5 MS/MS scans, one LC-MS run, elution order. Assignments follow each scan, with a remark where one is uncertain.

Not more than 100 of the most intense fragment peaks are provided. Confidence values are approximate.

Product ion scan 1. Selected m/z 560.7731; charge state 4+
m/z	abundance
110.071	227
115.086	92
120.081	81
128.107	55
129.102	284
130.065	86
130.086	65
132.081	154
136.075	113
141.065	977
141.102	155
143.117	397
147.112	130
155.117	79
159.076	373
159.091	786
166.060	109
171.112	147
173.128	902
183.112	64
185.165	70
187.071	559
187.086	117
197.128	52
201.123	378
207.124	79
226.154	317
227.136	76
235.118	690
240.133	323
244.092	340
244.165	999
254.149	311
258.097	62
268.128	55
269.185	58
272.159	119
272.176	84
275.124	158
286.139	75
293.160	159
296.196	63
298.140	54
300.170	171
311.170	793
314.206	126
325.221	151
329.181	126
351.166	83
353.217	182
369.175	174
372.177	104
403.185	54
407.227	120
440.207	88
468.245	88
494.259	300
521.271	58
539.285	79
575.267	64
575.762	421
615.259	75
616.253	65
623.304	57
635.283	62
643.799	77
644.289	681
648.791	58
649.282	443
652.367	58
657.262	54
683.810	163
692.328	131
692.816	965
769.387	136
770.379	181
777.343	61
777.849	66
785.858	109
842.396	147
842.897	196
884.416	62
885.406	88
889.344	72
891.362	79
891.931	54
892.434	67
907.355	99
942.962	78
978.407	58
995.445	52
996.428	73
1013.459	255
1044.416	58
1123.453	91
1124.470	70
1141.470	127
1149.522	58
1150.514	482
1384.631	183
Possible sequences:
1. ADGLTVLWPHHQDFQ(+0.98)SYPK	fair, 70%
2. ADGLTVLWPHHQ(+0.98)DFQSYPK	speculative, 25%
Too few site-determining ions to place the modification firmly.
Identified fragments (best match): {"immonium H": 110.071, "immonium F": 120.081, "y1-18": 129.102, "y1-17": 130.086, "immonium Y": 136.075, "internal GL-28": 143.117, "y1": 147.112, "a2": 159.076, "immonium W": 159.091, "internal GL": 171.112, "internal TV-28": 173.128, "internal TV-18": 183.112, "b2": 187.071, "internal TV": 201.123, "internal PH-28": 207.124, "y2-18": 226.154, "y2-17": 227.136, "internal PH": 235.118, "b3": 244.092, "y2": 244.165, "internal GLT-18": 254.149, "internal GLT": 272.159, "internal LW-28": 272.176, "internal HH": 275.124, "internal DGL": 286.139, "internal LTV-18": 296.196, "internal LW": 300.170, "internal LTV": 314.206, "internal PHH": 372.177, "internal HHQ": 403.185, "y3": 407.227, "y4": 494.259, "b6-18": 539.285, "y9(2+)": 575.762, "internal PHHQD": 615.259, "y5": 623.304, "y10-18(2+)": 635.283, "y10(2+)": 644.289, "b7-18": 652.367, "y11-18(2+)": 683.810, "y11(2+)": 692.816, "y6": 770.379, "y12-17(2+)": 777.343, "y12-17(2+) 13C": 777.849, "y12(2+)": 785.858, "y13(2+)": 842.396, "y13(2+) 13C": 842.897, "y7": 885.406, "y14(2+)": 891.931, "y14(2+) 13C": 892.434, "y8-18": 995.445, "y8-17": 996.428, "y8": 1013.459, "y9": 1150.514, "y11": 1384.631}

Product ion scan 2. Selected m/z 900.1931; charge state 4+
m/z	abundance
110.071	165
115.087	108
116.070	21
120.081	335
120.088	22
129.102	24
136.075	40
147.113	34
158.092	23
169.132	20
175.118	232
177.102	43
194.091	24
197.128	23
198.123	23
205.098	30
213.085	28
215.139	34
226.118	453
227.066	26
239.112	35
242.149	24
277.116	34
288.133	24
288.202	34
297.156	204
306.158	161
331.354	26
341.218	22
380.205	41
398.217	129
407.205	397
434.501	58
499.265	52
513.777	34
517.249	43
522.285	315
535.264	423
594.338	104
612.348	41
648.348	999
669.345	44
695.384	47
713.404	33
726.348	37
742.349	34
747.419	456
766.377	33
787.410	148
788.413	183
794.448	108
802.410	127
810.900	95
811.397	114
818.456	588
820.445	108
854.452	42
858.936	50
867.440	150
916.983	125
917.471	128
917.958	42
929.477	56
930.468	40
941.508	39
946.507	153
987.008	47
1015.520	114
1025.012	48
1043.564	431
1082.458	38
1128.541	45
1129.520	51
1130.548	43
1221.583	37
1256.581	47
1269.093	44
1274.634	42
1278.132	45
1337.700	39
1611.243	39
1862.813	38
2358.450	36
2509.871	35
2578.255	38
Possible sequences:
1. LFHTLTVEASTHPDALVGTGFEDDPQAVLQTMR as its M+1 isotope	good, 90%
Molecular formula: C158H246N42O52S
Share of listed intensity explained: 78%
Identified fragments: {"immonium H": 110.071, "immonium F": 120.081, "y1-17": 158.092, "y1": 175.118, "internal GF-28": 177.102, "internal TL-18": 197.128, "internal PQ-28": 198.123, "internal GF": 205.098, "internal PD": 213.085, "internal TL": 215.139, "internal PQ": 226.118, "internal HT": 239.112, "internal LQ": 242.149, "internal FE": 277.116, "internal PQA": 297.156, "y2": 306.158, "internal VLQ": 341.218, "b3-18": 380.205, "b3": 398.217, "y3": 407.205, "b4": 499.265, "y9-17(2+)": 513.777, "y4-18": 517.249, "y9(2+)": 522.285, "y4": 535.264, "b5-18": 594.338, "b5": 612.348, "y5": 648.348, "b12(2+)": 669.345, "b6-18": 695.384, "b6": 713.404, "y6": 747.419, "b14-18(2+)": 766.377, "b7-18": 794.448, "b15(2+)": 810.900, "b15(2+) 13C": 811.397, "y7": 818.456, "b16(2+)": 867.440, "b17(2+)": 916.983, "y8-17": 929.477, "b8": 941.508, "y8": 946.507, "b19-18(2+)": 987.008, "b20-18(2+)": 1015.520, "y9": 1043.564, "y21(2+)": 1130.548, "y11-17": 1256.581}

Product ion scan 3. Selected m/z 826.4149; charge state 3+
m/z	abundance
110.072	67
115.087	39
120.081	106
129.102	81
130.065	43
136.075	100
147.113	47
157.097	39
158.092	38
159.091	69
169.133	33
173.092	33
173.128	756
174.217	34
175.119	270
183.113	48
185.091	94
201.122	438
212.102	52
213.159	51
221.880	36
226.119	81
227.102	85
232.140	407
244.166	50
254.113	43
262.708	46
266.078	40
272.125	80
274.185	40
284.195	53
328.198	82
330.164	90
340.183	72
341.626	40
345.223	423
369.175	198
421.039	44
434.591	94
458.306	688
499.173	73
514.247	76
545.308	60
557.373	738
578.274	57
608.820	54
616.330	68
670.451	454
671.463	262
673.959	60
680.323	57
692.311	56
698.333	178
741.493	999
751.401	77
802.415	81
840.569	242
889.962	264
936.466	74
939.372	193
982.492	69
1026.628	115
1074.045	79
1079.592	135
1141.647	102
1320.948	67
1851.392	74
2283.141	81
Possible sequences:
1. SLEPSPSPGPQEEDGEVALVLLGR as its M+1 isotope	tentative, 60%
2. SLEPSPSPGPQ(+0.98)EEDGEVALVLLGR	speculative, 30%
The extra dalton could be deamidation or an isotope peak.
Identified fragments (best match): {"internal PS-28": 157.097, "y1-17": 158.092, "a2": 173.128, "y1": 175.119, "b2-18": 183.113, "internal PS": 185.091, "b2": 201.122, "internal LV": 213.159, "internal PQ": 226.119, "internal EP": 227.102, "y2": 232.140, "internal SPS-18": 254.113, "internal SPS": 272.125, "internal VAL": 284.195, "y3-17": 328.198, "b3": 330.164, "internal LEP": 340.183, "y3": 345.223, "internal PSPS": 369.175, "y4": 458.306, "b5": 514.247, "y5": 557.373, "y6": 670.451, "b7-18": 680.323, "b7": 698.333, "y7": 741.493, "y8": 840.569, "y17(2+)": 889.962, "y10": 1026.628, "y21(2+)": 1074.045, "y11": 1141.647}

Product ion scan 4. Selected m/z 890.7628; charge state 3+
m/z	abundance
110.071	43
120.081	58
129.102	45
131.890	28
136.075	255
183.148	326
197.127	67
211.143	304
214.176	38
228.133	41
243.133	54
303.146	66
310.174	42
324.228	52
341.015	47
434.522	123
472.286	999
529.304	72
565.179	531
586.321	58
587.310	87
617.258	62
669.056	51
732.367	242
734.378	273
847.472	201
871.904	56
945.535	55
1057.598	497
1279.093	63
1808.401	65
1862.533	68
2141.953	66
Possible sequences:
1. QEYSENNENYIEVPLIFDPVTR as its M+1 isotope	tentative, 60%
2. something else	tentative, 40%
Identified fragments: {"immonium F": 120.081, "immonium Y": 136.075, "internal PL-28": 183.148, "internal VP": 197.127, "internal PL": 211.143, "y4-17(2+)": 228.133, "internal IE": 243.133, "internal PLI": 324.228, "y4": 472.286, "y9(2+)": 529.304, "internal PLIFD": 586.321, "y5": 587.310, "y6": 734.378, "y7": 847.472, "y9": 1057.598}

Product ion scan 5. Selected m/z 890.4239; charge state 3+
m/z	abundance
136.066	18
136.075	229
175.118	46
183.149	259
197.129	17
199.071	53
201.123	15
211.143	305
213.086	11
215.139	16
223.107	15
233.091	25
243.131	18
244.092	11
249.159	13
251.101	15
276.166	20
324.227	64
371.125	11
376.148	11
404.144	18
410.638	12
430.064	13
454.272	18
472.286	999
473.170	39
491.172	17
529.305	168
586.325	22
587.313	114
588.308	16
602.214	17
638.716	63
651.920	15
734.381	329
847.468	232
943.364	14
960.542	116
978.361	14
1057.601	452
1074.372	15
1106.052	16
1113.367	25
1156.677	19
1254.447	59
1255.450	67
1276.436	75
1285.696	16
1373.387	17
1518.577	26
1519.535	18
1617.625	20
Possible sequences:
1. QEYSENNENYIEVPLIFDPVTR	good, 90%
Molecular formula: C119H177N29O41
Share of listed intensity explained: 87%
Identified fragments: {"immonium Y": 136.075, "y1": 175.118, "internal PL-28": 183.149, "internal VP": 197.129, "internal VT": 201.123, "internal PL": 211.143, "internal DP": 213.086, "internal IE-28": 215.139, "internal YS-28": 223.107, "internal YS-18": 233.091, "internal IE": 243.131, "internal EN": 244.092, "internal YS": 251.101, "y2": 276.166, "internal PLI": 324.227, "b3-17": 404.144, "y4-18": 454.272, "y4": 472.286, "b4-17": 491.172, "y9(2+)": 529.305, "internal PLIFD": 586.325, "y5": 587.313, "y6": 734.381, "y7": 847.468, "y8": 960.542, "y9": 1057.601, "y10": 1156.677, "b10-17": 1254.447, "b10-17 13C": 1255.450}

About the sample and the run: The sample comes from Homo sapiens. Protease for the digest: trypsin. Spectra were acquired by HCD fragmentation.